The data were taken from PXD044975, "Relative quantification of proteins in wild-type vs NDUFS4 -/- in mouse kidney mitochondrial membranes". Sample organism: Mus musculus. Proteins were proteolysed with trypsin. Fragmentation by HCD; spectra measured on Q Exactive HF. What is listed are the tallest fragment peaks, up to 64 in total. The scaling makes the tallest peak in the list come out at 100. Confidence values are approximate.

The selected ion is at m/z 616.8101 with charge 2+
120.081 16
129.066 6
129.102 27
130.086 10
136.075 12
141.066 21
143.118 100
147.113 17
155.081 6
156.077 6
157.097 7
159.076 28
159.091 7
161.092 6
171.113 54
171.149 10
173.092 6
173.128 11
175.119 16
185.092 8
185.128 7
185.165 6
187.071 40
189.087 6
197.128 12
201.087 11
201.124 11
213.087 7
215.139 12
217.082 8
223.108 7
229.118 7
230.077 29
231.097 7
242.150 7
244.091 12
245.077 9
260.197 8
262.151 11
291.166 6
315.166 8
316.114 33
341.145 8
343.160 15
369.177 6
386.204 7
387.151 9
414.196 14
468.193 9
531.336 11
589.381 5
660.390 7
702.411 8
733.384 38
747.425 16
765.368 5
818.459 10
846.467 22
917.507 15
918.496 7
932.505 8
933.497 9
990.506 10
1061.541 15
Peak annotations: 175.119 (y1 +R); 262.151 (y2 +S); 733.384 (y7); 846.467 (y8 +L); 917.507 (y9 +A); 187.071 (b2 +AD); 316.114 (b3 +E); 387.151 (b4 +A); 159.076 (a2)
Best candidate: ADEALDSGLVSR
ID confidence: 0.99
Next best: none in contention
Theoretical neutral mass: 1231.6044 Da
Mass error: +1.0 ppm
Bonds covered: 6 of 11
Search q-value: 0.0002
Source protein: Delta(3,5)-Delta(2,4)-dienoyl-CoA isomerase, mitochondrial (Ech1, O35459)
Location: 233-244
Species: Mus musculus
Neutral mass: 1231.606 Da
Specificity: one end was not made by the enzyme